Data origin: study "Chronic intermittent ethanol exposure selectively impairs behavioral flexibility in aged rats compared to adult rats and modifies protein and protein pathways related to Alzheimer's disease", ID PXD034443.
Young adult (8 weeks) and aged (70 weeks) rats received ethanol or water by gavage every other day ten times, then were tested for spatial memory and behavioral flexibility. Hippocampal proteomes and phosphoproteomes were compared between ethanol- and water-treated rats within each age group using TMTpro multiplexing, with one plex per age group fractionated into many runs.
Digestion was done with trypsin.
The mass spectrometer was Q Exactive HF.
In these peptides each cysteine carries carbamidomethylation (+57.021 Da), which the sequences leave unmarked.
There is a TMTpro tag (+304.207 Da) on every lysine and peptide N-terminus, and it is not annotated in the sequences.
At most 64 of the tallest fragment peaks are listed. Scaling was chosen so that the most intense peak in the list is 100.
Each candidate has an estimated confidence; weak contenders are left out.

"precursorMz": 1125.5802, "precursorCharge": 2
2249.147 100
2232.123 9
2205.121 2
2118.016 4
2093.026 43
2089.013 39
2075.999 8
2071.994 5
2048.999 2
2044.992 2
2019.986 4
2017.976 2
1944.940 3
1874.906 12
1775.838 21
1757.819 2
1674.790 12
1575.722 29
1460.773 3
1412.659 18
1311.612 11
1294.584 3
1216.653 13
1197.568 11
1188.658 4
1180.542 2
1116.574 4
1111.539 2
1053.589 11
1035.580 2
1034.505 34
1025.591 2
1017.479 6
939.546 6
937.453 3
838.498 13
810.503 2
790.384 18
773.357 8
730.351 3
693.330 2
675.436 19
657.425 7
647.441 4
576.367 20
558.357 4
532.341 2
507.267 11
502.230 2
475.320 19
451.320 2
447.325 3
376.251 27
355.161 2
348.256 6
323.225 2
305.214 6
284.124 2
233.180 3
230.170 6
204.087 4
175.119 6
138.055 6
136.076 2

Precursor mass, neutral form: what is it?
2249.146 Da, obtained as 2 × (m/z − 1.00728).

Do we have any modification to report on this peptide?
No, none.

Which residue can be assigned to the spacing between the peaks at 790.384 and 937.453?
Observed 147.069, residue mass 147.068, matched to phenylalanine (F).

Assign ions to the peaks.
| m/z | ion |
|---|---|
| 175.119 | y1 +R |
| 507.267 | y4 +AFN |
| 693.330 | y6 +GE |
| 790.384 | y7 +P |
| 937.453 | y8 +F |
| 1034.505 | y9 +P |
| 1197.568 | y10 +Y |
| 1311.612 | y11 +N |
| 1412.659 | y12 +T |
| 1575.722 | y13 +Y |
| 1674.790 | y14 +V |
| 1775.838 | y15 +T |
| 1874.906 | y16 +V |
| 376.251 | b1 +A |
| 475.320 | b2 +V |
| 576.367 | b3 +T |
| 675.436 | b4 +V |
| 838.498 | b5 +Y |
| 939.546 | b6 +T |
| 1053.589 | b7 +N |
| 1216.653 | b8 +Y |
| 1460.773 | b10 +PF |
| 773.357 | y7-NH3 |
| 1017.479 | y9-NH3 |
| 1180.542 | y10-NH3 |
| 1294.584 | y11-NH3 |
| 1757.819 | y15-H2O |
| 558.357 | b3-H2O |
| 657.425 | b4-H2O |
| 1035.580 | b7-H2O |
| 348.256 | a1 |
| 447.325 | a2 |
| 647.441 | a4 |
| 810.503 | a5 |
| 1025.591 | a7 |
| 1188.658 | a8 |
| 1116.574 | p-H2O^2 |
| 284.124 | PGE internal |
| 355.161 | PGEA internal |
| 502.230 | PGEAF internal |
| 136.076 | imm(Y) |
| 305.214 | whole tag |

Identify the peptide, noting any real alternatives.
AVTVYTNYPFPGEAFNR
Assignment confidence: 99%

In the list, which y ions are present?
y1, y4, y6, y7, y8, y9, y10, y11, y12, y13, y14, y15 and y16.

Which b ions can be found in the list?
b1, b2, b3, b4, b5, b6, b7, b8 and b10.

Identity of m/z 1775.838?
Assignment for m/z 1775.838: y15, i.e. the last 15 residues (TVYTNYPFPGEAFNR), charge 1+.